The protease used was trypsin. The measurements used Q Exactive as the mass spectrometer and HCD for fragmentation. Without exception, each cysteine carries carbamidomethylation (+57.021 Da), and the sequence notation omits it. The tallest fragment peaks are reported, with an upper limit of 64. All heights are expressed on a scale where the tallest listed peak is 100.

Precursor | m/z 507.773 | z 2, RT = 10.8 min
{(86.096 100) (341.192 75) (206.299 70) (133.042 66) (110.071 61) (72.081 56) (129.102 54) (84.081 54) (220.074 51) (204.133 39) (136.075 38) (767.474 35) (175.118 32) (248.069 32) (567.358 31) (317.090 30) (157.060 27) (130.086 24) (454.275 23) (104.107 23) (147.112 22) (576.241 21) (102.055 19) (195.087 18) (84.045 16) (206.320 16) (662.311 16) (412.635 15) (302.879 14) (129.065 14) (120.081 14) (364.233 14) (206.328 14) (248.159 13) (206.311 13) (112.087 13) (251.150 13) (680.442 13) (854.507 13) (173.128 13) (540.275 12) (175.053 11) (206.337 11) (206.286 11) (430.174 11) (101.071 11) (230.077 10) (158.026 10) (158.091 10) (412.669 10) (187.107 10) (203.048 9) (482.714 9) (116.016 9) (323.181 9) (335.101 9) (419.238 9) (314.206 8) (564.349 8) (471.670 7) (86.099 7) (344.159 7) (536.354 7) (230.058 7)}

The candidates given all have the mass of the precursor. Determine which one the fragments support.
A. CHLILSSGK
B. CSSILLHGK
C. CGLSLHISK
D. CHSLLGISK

Result: B, CSSILLHGK. b and y ions matched: 3 for A, 10 for B, 2 for C and 2 for D.

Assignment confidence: 99%
Fragment assignments: [(84.08, "immonium K-NH3"), (86.10, "immonium L/I"), (110.07, "immonium H"), (129.10, "y1-H2O"), (130.09, "y1-NH3"), (133.04, "a1"), (147.11, "y1"), (187.11, "y2-NH3"), (195.09, "internal-HG"), (204.13, "y2"), (220.07, "a2"), (230.06, "b2-H2O"), (248.07, "b2"), (251.15, "internal-LH"), (314.21, "internal-SIL"), (317.09, "b3-H2O"), (323.18, "y3-H2O"), (335.10, "b3"), (341.19, "y3"), (364.23, "internal-LLH"), (430.17, "b4-H2O"), (454.28, "y4"), (567.36, "y5"), (680.44, "y6"), (767.47, "y7"), (854.51, "y8")]